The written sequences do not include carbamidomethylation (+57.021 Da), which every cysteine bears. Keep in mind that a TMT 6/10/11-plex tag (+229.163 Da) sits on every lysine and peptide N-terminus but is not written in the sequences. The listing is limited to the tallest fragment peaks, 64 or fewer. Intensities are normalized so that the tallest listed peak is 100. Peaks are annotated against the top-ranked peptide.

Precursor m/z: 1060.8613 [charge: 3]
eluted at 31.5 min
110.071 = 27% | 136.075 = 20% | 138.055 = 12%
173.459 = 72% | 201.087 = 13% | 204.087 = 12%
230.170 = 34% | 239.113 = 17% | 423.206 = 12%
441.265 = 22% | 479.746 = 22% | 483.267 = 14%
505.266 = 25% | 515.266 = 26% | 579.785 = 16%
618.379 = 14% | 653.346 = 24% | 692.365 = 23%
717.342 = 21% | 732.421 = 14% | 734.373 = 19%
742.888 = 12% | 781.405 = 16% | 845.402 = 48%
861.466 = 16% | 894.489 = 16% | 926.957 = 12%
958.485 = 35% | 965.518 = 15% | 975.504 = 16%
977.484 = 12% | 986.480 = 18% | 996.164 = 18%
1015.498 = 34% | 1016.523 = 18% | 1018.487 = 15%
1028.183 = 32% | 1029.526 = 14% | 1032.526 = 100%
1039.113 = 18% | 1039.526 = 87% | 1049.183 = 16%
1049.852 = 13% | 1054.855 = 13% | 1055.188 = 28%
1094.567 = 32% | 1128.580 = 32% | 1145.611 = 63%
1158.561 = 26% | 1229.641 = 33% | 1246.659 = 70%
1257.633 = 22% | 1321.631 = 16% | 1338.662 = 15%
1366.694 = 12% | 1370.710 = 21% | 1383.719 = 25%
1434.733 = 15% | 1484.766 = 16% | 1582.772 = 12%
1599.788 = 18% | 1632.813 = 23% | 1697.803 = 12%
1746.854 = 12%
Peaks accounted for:
immonium H	110.071
immonium Y	136.075
internal AE	201.087
whole tag	230.170
internal TH	239.113
b3-CH4SO	441.265
y6-NH3++	479.746
b3	505.266
y3	618.379
b5-CH4SO	653.346
y10++	692.365
b5	717.342
y4	732.421
y11-NH3++	734.373
y11++	742.888
b7-CH4SO	781.405
b7	845.402
y5	861.466
b8-CH4SO	894.489
b8	958.485
y6	975.504
y7-NH3	1015.498
b17++	1018.487
b9	1029.526
y7	1032.526
precursor-CH4SO+++	1039.526
precursor-H2O+++	1054.855
precursor-NH3+++	1055.188
b10-CH4SO	1094.567
y8-NH3	1128.580
y8	1145.611
b10	1158.561
y9-NH3	1229.641
y9	1246.659
b11-CH4SO	1257.633
b11	1321.631
y22++	1338.662
y10-NH3	1366.694
b12-CH4SO	1370.710
y10	1383.719
y11	1484.766
y12-NH3	1582.772
y12	1599.788
b14-CH4SO	1632.813
y13	1746.854
Proposed peptide: M(+15.99)GAPDAGLAEYLFDTHTLGNENKQN (0.99)
Chemical formula: C132[13C]8H216N34[15N]2O46S | Calculated monoisotopic mass: 3179.5599 Da | Precursor mass error: +0.7 ppm | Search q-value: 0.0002 | Source protein: Ferritin, mitochondrial (FTMT, Q8N4E7) | Observed mass: 3179.562 Da | Order not shown by the fragments: M1-A3, P4-D5, A6-G7, K23-N25

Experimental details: Sample from Homo sapiens. Experimental condition: material: sperm from semen; clinical group: normal. Proteins were cut into peptides with trypsin. The mass spectrometer used was Orbitrap Fusion, with HCD as the fragmentation method.